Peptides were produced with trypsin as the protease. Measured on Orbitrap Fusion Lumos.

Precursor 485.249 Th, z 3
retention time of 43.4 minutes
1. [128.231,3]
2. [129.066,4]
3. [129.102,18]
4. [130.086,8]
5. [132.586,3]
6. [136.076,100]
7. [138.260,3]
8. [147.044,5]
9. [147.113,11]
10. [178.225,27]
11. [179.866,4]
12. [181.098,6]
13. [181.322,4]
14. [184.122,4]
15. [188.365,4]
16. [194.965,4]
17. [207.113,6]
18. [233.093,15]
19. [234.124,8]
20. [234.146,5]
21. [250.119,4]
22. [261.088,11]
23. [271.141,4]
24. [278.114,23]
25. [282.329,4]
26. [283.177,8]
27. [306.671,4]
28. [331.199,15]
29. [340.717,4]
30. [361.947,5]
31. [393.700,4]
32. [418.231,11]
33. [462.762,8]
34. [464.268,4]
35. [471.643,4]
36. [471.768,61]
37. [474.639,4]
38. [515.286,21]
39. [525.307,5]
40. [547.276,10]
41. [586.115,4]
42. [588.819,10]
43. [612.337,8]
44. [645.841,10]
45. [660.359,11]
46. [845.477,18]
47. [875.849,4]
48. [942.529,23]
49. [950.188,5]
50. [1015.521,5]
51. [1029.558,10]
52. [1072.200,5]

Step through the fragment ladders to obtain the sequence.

Neutral mass 1452.725 Da (precursor m/z 485.249, 3+).

y series from the C-terminal end, starting value H2O + H+ (19.018):
y1 147.113: +128.095 = K
y2 234.146: +87.033 = S
y3 331.199: +97.053 = P
y4 418.231: +87.032 = S
y5 547.276: +129.045 = E
y6 660.359: +113.083 = L/I
y8 845.477: +185.118 = a gap consistent with G + K
y9 942.529: +97.052 = P
y10 1029.558: +87.029 = S
Remaining mass between the last y ion and MH+: 424.17 = an unresolved gap

Result: [424.17 Da]SP[185.118 Da]LESPSK, incomplete where a mass is shown. L is written for L/I.

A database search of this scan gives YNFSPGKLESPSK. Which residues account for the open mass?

424.17 = YNF (calculated 424.175)
185.118 = GK (calculated 185.116)
Calculated mass 1452.725 Da; observed 1452.725 Da.

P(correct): 99%
Assigned peaks:
| m/z | ion |
|---|---|
| 129.102 | y1-H2O+ |
| 130.086 | y1-NH3+ |
| 136.076 | Y immonium |
| 147.113 | y1+ |
| 234.146 | y2+ |
| 250.119 | a2+ |
| 261.088 | b2-NH3+ |
| 278.114 | b2+ |
| 283.177 | internal PGK |
| 331.199 | y3+ |
| 418.231 | y4+ |
| 462.762 | y9-H2O++ |
| 471.768 | y9++ |
| 515.286 | y10++ |
| 525.307 | internal PGKLE |
| 547.276 | y5+ |
| 588.819 | y11++ |
| 612.337 | internal PGKLES |
| 645.841 | y12++ |
| 660.359 | y6+ |
| 845.477 | y8+ |
| 942.529 | y9+ |
| 1029.558 | y10+ |